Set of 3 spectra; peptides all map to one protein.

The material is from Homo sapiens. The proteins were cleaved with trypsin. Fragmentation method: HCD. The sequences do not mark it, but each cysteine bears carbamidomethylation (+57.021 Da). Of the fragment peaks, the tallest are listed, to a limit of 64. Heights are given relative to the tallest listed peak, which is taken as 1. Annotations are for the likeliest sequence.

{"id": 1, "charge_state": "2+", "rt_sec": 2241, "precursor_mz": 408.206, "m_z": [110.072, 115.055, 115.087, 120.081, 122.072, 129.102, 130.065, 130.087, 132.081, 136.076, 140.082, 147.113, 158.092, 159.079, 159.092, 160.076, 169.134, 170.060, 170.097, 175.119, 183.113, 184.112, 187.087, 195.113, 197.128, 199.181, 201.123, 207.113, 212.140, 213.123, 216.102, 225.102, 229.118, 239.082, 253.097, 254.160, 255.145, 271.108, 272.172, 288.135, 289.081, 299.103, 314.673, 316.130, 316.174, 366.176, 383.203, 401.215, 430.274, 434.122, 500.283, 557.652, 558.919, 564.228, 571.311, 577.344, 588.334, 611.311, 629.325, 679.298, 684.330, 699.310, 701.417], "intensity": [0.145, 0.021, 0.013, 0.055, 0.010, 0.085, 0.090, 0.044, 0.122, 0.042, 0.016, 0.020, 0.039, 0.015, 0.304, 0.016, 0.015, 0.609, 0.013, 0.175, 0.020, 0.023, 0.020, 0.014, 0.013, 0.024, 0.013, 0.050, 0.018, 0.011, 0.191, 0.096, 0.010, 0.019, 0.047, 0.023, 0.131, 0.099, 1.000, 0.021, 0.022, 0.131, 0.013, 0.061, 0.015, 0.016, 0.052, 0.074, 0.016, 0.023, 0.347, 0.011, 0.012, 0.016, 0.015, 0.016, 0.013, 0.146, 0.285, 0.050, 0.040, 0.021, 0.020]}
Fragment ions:
175.119	y1 +R
272.172	y2 +P
401.215	y3 +E
500.283	y4 +V
629.325	y5 +E
316.130	b2 +WE
158.092	y1-NH3
254.160	y2-H2O
255.145	y2-NH3
383.203	y3-H2O
611.311	y5-H2O
288.135	a2
201.123	int(EV-CO)
229.118	int(EV)
159.092	W immonium
Best match: WEVEPR (secure)

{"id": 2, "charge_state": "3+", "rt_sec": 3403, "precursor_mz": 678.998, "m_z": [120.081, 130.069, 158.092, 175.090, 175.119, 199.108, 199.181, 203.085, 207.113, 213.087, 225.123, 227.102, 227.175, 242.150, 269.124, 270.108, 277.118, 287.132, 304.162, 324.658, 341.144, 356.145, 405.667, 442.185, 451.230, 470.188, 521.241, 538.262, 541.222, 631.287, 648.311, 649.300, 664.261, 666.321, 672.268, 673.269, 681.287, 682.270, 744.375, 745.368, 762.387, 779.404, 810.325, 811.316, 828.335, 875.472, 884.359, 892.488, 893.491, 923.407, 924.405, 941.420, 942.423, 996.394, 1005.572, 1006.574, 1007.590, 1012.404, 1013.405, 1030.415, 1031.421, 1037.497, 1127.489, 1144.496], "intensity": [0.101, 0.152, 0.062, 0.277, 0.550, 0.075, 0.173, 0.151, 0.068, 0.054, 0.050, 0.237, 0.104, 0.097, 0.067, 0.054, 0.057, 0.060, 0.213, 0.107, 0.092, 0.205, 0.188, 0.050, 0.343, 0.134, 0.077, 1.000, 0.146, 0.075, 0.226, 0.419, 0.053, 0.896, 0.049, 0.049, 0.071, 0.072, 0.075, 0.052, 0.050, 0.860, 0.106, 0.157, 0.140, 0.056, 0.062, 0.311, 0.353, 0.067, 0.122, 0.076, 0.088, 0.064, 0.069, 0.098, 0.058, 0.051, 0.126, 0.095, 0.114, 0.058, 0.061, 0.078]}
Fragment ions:
175.119	y1 +R
304.162	y2 +E
451.230	y3 +F
538.262	y4 +S
666.321	y5 +Q
779.404	y6 +L
892.488	y7 +L
1005.572	y8 +L
203.085	b2 +MA
672.268	b6
1030.415	b10
158.092	y1-NH3
287.132	y2-NH3
521.241	y4-NH3
648.311	y5-H2O
649.300	y5-NH3
324.658	y5-H2O^2+
1012.404	b10-H2O
175.090	a2
199.108	int(PE-CO)
199.181	int(LL-CO)
227.102	int(PE)
227.175	int(LL)
242.150	int(LQ)
277.118	int(FE)
356.145	int(PEE)
470.188	int(PEEN)
541.222	int(PEENA)
120.081	F immonium
893.491	y7 isotope
1031.421	b10 isotope
Best match: MAPEENAGTELLLQSFER (secure)

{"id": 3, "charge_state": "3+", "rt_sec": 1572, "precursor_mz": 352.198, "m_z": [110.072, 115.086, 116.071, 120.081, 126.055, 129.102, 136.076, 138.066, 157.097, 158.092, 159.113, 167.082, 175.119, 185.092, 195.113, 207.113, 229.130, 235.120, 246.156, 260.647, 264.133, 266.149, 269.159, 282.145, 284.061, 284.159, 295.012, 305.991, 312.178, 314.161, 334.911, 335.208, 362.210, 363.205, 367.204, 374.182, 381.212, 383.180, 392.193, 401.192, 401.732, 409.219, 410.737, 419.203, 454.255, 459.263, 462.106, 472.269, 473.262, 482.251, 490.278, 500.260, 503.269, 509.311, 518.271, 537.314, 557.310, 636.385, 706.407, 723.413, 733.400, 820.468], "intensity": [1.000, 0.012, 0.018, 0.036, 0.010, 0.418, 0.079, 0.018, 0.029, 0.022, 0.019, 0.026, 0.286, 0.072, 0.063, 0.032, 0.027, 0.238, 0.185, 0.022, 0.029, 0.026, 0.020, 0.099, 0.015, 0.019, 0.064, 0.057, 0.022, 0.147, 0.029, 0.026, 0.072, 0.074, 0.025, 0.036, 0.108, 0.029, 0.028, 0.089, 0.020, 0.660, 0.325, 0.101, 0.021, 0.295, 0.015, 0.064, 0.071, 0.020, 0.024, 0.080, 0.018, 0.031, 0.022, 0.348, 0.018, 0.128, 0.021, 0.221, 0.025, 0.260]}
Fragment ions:
175.119	y1 +R
246.156	y2 +A
409.219	y3 +Y
537.314	y4 +K
269.159	y4^2+
636.385	y5 +V
723.413	y6 +S
362.210	y6^2+
820.468	y7 +P
410.737	y7^2+
459.263	y8^2+ +P
235.120	b2 +HP
419.203	b4 +PS
518.271	b5 +V
158.092	y1-NH3
229.130	y2-NH3
392.193	y3-NH3
260.647	y4-NH3^2+
401.732	y7-H2O^2+
314.161	b3-H2O
401.192	b4-H2O
500.260	b5-H2O
490.278	a5
157.097	int(PS-CO)
167.082	int(PS-H2O)
185.092	int(PS)
195.113	int(PP)
264.133	int(PPS-H2O)
266.149	int(PSV-H2O)
282.145	int(PPS)
284.159	int(PSV)
363.205	int(KYA)
381.212	int(PPSV)
509.311	int(PPSVK)
110.072	H immonium
136.076	Y immonium
Best match: HPPSVKYAR (secure)

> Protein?
Protein-lysine N-methyltransferase EEF2KMT (EEF2KMT, Q96G04).

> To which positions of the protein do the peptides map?
MAPEENAGTELLLQSFER (1-18), HPPSVKYAR (63-71), WEVEPR (304-309).

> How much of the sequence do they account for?
The sequence coverage is 33 of 330 residues, equal to 10%.